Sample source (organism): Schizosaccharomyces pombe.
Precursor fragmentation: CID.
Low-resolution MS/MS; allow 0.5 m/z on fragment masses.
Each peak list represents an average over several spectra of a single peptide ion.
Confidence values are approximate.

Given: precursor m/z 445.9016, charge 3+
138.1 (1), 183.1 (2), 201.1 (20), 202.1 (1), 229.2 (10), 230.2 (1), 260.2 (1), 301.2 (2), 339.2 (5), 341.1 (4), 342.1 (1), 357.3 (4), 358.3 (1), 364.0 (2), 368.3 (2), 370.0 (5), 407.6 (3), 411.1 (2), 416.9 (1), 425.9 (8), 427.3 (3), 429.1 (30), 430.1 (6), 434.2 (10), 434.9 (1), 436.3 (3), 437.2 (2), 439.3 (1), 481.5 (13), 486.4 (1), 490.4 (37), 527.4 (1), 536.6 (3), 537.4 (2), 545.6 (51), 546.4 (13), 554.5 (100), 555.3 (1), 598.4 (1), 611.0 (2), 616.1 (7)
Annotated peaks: y(8)^2+ = 425.9, y(10)^2+ = 554.5, y(11)^2+ = 611.0, b(2) = 229.2, a(2) = 201.1, b(9)-H2O^2+ or y(9)-H2O^2+ = 481.5, y(9)^2+ or b(9)^2+ = 490.4
Best candidate: DLQEDHAGIPLK
Conf.: 99%
Matched intensity: 52%
Bond coverage: 3 of 11
Source protein: Elongation factor 2 (eft201, O14460)
Position in protein: 544-555
Taxon: Schizosaccharomyces pombe
Residues the ladder does not order: Q3-E4, D5-K12